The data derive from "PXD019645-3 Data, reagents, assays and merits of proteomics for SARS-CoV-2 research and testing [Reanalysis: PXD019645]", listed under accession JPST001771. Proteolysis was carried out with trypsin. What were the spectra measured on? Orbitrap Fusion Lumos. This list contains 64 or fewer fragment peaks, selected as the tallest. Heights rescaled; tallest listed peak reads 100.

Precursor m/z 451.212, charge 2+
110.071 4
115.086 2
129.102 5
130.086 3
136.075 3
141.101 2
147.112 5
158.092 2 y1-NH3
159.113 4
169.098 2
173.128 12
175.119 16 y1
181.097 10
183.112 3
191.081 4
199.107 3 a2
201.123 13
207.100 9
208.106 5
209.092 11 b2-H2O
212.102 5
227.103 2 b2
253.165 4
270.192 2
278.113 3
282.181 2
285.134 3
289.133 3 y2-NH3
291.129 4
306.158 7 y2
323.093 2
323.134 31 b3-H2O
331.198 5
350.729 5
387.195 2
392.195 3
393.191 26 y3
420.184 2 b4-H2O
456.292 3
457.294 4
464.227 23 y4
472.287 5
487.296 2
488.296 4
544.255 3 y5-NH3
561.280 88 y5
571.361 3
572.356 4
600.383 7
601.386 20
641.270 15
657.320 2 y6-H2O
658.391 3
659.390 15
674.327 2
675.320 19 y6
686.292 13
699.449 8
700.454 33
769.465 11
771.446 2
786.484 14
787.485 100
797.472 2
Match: EPNPASMR
Reliability: confident, 99%
Mods: none
Molecular formula: C36H60N12O13S
Share of listed intensity explained: 37%
Backbone bonds with an ion: 6 of 7
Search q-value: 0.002